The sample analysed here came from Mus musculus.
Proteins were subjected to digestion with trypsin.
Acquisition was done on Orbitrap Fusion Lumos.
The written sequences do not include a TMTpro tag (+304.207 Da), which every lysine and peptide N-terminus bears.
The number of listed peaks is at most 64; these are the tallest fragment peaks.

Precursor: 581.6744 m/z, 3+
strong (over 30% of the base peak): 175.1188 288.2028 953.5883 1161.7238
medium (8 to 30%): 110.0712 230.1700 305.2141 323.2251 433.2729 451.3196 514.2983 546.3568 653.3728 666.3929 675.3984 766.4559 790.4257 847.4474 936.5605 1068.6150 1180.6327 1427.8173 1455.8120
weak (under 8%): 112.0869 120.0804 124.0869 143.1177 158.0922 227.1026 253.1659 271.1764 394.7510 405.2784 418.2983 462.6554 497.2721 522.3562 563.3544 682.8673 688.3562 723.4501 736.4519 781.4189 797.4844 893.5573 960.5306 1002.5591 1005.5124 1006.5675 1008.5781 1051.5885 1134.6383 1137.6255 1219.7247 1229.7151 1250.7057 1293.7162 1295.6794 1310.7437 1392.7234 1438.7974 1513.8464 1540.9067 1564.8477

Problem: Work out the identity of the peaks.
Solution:
y(1) 175.1188
y(2) 288.2028
y(4) 514.2983
y(8) 953.5883
y(9) 1068.6150
y(11) 1310.7437
b(1) 433.2729
b(2) 546.3568
b(3) 675.3984
b(4) 790.4257
b(5) 847.4474
b(6) 960.5306
b(8) 1229.7151
b(10) 1455.8120
y(1)-NH3 158.0922
y(2)-NH3 271.1764
y(4)-NH3 497.2721
y(5)-NH3 653.3728
y(6)-NH3 766.4559
y(8)-NH3 936.5605
y(9)-NH3 1051.5885
y(10)-NH3 1180.6327
y(11)-NH3 1293.7162
b(10)-NH3 1438.7974
a(1) 405.2784
a(10) 1427.8173
internal PE 227.1026
imm. R-NH3 112.0869
tag ion 305.2141

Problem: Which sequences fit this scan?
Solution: {"QIEDGLLRPELR": "99%"}

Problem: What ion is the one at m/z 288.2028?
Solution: You are looking at y(2) at m/z 288.2028, which corresponds to the last 2 residues (LR), charge 1+.